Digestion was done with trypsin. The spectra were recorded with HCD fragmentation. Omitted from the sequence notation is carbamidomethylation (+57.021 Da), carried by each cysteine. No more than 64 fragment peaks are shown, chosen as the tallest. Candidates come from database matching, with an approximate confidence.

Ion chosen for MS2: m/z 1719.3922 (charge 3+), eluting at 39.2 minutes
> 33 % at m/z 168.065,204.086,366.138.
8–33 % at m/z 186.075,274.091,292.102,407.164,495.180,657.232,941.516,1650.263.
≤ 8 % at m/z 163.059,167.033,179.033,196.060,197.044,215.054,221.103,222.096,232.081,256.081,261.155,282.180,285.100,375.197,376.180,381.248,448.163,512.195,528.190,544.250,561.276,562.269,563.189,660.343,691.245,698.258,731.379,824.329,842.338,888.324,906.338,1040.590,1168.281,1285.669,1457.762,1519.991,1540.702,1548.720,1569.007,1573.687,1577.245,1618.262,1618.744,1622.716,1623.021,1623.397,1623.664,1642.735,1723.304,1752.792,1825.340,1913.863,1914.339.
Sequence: M[Oxidation]HYDQSQPPYYN[Glycan:HexNAc4Hex5Fuc1NeuAc1]VTAMNVPIAVWNGGK (probable)
Modifications: oxidation on M1 and an N-glycan of composition HexNAc4Hex5Fuc1NeuAc1 on N12; Elemental formula: C218H331N41O98S2; Theoretical neutral mass: 5155.1619 Da; Order not shown by the fragments: M1-H2, S6-Q7, P8-V13, T14-A15, M16-N17, P19-I20, G25-K27
Ion assignments:
mz,ion
204.086,ox HexNAc
366.138,ox HexHexNAc
168.065,ox HexNAc-2H2O
274.091,ox NeuAc-H2O
186.075,ox HexNAc-H2O
941.516,y9
657.232,ox HexHexNAcNeuAc
292.102,ox NeuAc
1650.263,Y1 2+
906.338,b7
561.276,y5
512.195,ox HexHexNAcFuc
528.190,ox Hex2HexNAc
731.379,y7
285.100,b2
375.197,y4
261.155,y3
660.343,y6
691.245,b5
888.324,b7-H2O
221.103,b2-CH4SO
842.338,b7-CH4SO
282.180,internal-PIA
1285.669,y12
448.163,b3
563.189,b4
1548.720,Y0 2+
381.248,internal-VPIA
544.250,y5-NH3
1040.590,y10
1457.762,y14